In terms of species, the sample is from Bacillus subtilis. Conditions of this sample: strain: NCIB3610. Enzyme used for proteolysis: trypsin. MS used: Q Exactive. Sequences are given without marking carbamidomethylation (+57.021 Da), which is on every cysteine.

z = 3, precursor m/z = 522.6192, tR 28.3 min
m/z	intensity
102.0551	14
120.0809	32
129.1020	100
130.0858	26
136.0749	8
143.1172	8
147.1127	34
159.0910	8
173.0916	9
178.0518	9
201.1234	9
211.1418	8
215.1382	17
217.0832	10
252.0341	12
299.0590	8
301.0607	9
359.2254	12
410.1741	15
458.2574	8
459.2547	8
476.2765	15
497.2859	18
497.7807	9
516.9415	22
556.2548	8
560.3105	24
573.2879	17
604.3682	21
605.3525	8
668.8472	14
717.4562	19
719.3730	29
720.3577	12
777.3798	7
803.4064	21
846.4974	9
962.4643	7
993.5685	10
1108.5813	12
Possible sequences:
1. KTDIDFELKETVK, 0.99
Chemical formula: C70H116N16O24
Calculated monoisotopic mass: 1564.8348 Da
Mass error: +0.6 ppm
Intensity explained: 72%
Backbone bonds with an ion: 10 of 12
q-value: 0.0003
Protein: Transcription termination/antitermination protein NusG (nusG, Q06795)
Position in protein: 119-131
Organism: Bacillus subtilis
Precursor neutral mass: 1564.836 Da
Residues the ladder does not order: E10-V12
Explained peaks:
ion	m/z
y1 +K	147.11
y4 +ETV	476.28
y5 +K	604.37
y6 +L	717.46
y6(2+)	359.23
y7 +E	846.50
y8 +F	993.57
y8(2+)	497.29
y9 +D	1108.58
y11(2+) +DI	668.85
y12(2+) +T	719.37
b3(2+) +KTD	173.09
b4 +I	458.26
b5 +D	573.29
b6 +F	720.36
b8 +EL	962.46
y1-18	129.10
y1-17	130.09
b5-17	556.25
precursor-17(3+)	516.94
TV internal	201.12
TD internal	217.08
imm E	102.06
imm F	120.08